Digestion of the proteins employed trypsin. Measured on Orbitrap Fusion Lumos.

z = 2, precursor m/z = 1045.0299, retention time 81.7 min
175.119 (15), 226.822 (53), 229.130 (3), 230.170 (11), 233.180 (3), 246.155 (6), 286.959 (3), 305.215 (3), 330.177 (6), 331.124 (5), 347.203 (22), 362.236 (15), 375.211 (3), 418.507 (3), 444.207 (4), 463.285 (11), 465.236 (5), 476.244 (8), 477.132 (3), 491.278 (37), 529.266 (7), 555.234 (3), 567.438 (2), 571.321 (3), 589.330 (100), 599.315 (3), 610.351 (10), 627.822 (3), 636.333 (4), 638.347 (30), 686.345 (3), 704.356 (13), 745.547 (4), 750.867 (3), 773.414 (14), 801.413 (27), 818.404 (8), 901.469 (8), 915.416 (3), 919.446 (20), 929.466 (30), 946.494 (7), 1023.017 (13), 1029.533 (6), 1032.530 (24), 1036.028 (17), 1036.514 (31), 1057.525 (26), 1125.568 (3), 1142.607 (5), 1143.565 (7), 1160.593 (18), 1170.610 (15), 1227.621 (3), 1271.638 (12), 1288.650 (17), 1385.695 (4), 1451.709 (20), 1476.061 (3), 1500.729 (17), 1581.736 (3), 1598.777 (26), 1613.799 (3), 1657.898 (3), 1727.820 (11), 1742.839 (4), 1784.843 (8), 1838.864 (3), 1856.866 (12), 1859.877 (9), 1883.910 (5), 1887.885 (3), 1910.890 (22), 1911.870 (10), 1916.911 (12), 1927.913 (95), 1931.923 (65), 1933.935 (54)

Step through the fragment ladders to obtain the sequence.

Converting the precursor at m/z 1045.0299 (2+) to neutral mass gives 2088.045 Da.

y ladder from the C-terminus, baseline water + proton = 19.018:
y1 175.119: +156.101 = R
y2 246.155: +71.036 = A
y3 347.203: +101.048 = T
y4 476.244: +129.041 = E
y5 589.330: +113.086 = L/I
y6 704.356: +115.026 = D
y7 818.404: +114.048 = N
y8 919.446: +101.042 = T
y9 1032.530: +113.084 = L/I
y10 1160.593: +128.063 = Q
y11 1288.650: +128.057 = Q
y12 1451.709: +163.059 = Y
y13 1598.777: +147.068 = F
y14 1727.820: +129.043 = E
Intact peptide (MH+) less the final y ion: 361.23 = G with the terminal +304.21

b series | from N-terminus | start H+ (1.007):
b1 362.236: +361.229 = G with the terminal +304.21
b2 491.278: +129.042 = E
b3 638.347: +147.069 = F
b4 801.413: +163.066 = Y
b5 929.466: +128.053 = Q
b6 1057.525: +128.059 = Q
b7 1170.610: +113.085 = L/I
b9 1385.695: +215.085 = a mass that would fit N + T, or Q + S
b10 1500.729: +115.034 = D
b11 1613.799: +113.070 = L/I
b12 1742.839: +129.040 = E
Difference between MH+ less water and the last b ion: 328.20 = an open gap

The matched peptide is [TMTpro]-GEFYQQLTNDLETAR, calculated mass 2088.045 Da. The ladders do not distinguish L from I.

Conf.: 0.99
Interpreted peaks: 175.119 is y1+, 229.130 is y2-NH3+, 246.155 is y2+, 305.215 is intact tag, 330.177 is y3-NH3+, 331.124 is int. TND, 347.203 is y3+, 362.236 is b1+, 444.207 is int. LTND, 463.285 is a2+, 476.244 is y4+, 491.278 is b2+, 571.321 is y5-H2O+, 589.330 is y5+, 610.351 is a3+, 638.347 is b3+, 686.345 is y6-H2O+, 704.356 is y6+, 773.414 is a4+, 801.413 is b4+, 818.404 is y7+, 901.469 is a5+, 919.446 is y8+, 929.466 is b5+, 1029.533 is a6+, 1032.530 is y9+, 1036.028 is p-H2O++, 1036.514 is p-NH3++, 1057.525 is b6+, 1142.607 is a7+, 1143.565 is y10-NH3+, 1160.593 is y10+, 1170.610 is b7+, 1288.650 is y11+, 1385.695 is b9+, 1451.709 is y12+, 1500.729 is b10+, 1598.777 is y13+, 1613.799 is b11+, 1727.820 is y14+, 1742.839 is b12+